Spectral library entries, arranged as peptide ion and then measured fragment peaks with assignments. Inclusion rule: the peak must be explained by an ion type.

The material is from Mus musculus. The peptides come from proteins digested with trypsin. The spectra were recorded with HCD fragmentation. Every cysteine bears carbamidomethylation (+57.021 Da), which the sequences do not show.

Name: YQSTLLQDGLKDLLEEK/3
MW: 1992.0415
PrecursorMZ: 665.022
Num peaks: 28
102.055 37 immonium E
129.102 115 y1-18
130.086 54 y1-17
136.076 999 immonium Y
147.113 87 y1
187.144 51 TL-28 internal
215.139 55 TL internal
258.145 94 y2-18
275.102 108 b2-17
276.155 109 y2
284.160 171 STL-18 internal
292.129 172 b2
302.171 67 STL internal
387.186 59 y3-18
405.198 37 y3
631.364 45 y5
635.833 56 y11-17^2
700.884 92 y12^2
746.393 51 y6
757.428 44 y13^2
851.466 103 y15^2
851.967 118 y15^2 isotope
874.486 41 y7
906.989 38 y16-17^2
907.486 48 y16-17^2 isotope
1044.590 69 y9
1159.614 57 y10
1270.651 49 y11-17
ID confidence: confident, 99%

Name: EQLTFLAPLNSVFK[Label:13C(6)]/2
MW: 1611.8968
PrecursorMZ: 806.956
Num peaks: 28
102.055 81 a1
120.081 277 immonium F
153.133 73 y1
187.144 75 LT-28 internal
197.128 132 LT-18 internal
215.139 132 LT internal
240.097 670 b2-18
241.081 103 b2-17
249.123 88 TF internal
258.108 580 b2
300.201 137 y2
325.186 365 PLN internal
344.197 131 LTF-18 internal
353.181 242 b3-18
362.206 122 LTF internal
371.191 134 b3
412.219 120 PLNS internal
454.229 289 b4-18
486.301 162 y4
511.286 88 PLNSV internal
600.345 116 y5
601.299 91 b5-18
810.481 999 y7
881.517 673 y8
994.600 464 y9
1141.670 237 y10
1242.718 223 y11
1355.807 99 y12
ID confidence: confident, 99%

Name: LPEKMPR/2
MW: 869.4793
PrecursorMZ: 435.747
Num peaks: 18
175.119 68 y1
183.149 69 a2
199.108 116 PE-28 internal
211.144 55 b2
227.103 140 PE internal
255.145 20 y2-17
266.158 23 y4^2
272.171 84 y2
321.672 39 y5-18^2
330.679 19 y5^2
355.198 26 PEK internal
379.205 999 y6^2
403.212 118 y3
426.744 28 parent-18^2
531.307 361 y4
642.341 22 y5-18
660.349 360 y5
757.402 229 y6
ID confidence: confident, 99%

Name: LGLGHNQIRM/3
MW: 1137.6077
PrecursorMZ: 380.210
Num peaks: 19
110.071 646 immonium H
143.118 751 a2
167.093 226 GH-28 internal
171.113 283 b2
195.087 397 GH internal
306.159 218 y2
365.193 120 GLGH internal
399.705 645 y6^2
419.242 225 y3
419.703 87 y7-17^2
428.216 600 y7^2
484.758 163 y8^2
504.756 150 y9-17^2
513.268 679 y9^2
547.302 274 y4
644.317 92 y5-17
661.344 999 y5
798.403 99 y6
855.424 410 y7
ID confidence: confident, 99%

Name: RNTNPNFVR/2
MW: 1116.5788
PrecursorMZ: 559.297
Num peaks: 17
120.081 219 immonium F
157.108 135 y1-18
158.092 88 y1-17
175.119 648 y1
212.103 94 NP internal
257.161 79 y2-17
422.706 103 b7^2
486.242 227 b4
550.784 999 parent-17^2
632.351 160 y5
697.337 234 b6
816.410 101 a7
844.406 200 b7
847.441 110 y7
915.477 178 a8
943.475 159 b8
961.483 176 y8
ID confidence: confident, 99%